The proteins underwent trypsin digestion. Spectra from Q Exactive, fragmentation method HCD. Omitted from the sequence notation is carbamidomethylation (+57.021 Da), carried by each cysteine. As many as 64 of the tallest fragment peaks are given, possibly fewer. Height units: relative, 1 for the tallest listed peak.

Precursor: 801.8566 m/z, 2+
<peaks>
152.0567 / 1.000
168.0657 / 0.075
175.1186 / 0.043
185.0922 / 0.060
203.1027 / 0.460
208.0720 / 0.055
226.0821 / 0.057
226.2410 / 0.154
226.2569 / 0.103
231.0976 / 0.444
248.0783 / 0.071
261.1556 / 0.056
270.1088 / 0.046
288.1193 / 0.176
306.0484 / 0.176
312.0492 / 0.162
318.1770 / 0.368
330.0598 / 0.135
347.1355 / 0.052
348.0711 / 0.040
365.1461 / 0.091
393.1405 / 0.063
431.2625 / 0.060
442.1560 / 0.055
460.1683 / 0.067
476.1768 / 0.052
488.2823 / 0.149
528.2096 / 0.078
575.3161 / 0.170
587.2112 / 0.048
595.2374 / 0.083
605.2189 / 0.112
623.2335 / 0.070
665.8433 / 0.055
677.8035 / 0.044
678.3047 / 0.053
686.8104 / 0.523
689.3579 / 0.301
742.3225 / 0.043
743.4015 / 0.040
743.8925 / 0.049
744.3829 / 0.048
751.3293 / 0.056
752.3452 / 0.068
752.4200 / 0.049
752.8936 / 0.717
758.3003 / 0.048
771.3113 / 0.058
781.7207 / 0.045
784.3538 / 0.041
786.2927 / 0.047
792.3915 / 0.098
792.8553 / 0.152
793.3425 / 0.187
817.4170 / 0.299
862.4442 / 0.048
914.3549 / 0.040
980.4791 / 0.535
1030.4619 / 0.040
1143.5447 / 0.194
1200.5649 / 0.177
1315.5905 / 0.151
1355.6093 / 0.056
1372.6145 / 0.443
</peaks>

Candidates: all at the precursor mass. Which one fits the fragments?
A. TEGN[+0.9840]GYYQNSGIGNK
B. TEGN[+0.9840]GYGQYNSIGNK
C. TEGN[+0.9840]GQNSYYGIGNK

A = TEGN[+0.9840]GYYQNSGIGNK.

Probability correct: 99%
Annotation: 261.1556 -> y2, 318.1770 -> y3, 431.2625 -> y4, 488.2823 -> y5, 575.3161 -> y6, 689.3579 -> y7, 817.4170 -> y8, 980.4791 -> y9, 1143.5447 -> y10, 1200.5649 -> y11, 1315.5905 -> y12, 1372.6145 -> y13, 686.8104 -> y13++, 751.3293 -> y14++, 231.0976 -> b2, 288.1193 -> b3, 460.1683 -> b5, 623.2335 -> b6, 786.2927 -> b7, 914.3549 -> b8, 677.8035 -> y13-H2O++, 742.3225 -> y14-H2O++, 270.1088 -> b3-H2O, 442.1560 -> b5-H2O, 605.2189 -> b6-H2O, 203.1027 -> a2, 595.2374 -> a6, 758.3003 -> a7, 792.8553 -> prec-H2O++, 793.3425 -> prec-NH3++, 393.1405 -> int GN[+0.9840]GY, 678.3047 -> y13-H2O++ isotope